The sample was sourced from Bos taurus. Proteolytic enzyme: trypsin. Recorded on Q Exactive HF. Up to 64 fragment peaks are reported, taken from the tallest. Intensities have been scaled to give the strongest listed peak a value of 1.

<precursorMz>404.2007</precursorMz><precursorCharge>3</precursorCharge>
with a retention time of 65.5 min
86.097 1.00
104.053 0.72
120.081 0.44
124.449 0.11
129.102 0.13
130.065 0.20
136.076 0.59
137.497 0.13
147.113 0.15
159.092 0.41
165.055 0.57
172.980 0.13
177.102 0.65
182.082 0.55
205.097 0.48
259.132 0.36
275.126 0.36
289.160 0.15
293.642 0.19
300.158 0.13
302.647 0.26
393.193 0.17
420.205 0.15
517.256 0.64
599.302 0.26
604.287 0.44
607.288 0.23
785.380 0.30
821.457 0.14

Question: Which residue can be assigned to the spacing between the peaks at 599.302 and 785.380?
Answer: The residue mass of tryptophan (W) is 186.079, which matches the gap of 186.078.

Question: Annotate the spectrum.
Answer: imm(L/I) 86.097 | imm(M) 104.053 | imm(Y) 136.076 | imm(W) 159.092 | y1 182.082 | b2 275.126 | b5²⁺ 300.158 | b6²⁺ 393.193 | b5 599.302 | b6 785.380

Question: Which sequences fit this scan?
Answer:
1) HHPLNWLMY (prob. 95%)

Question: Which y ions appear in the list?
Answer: y1.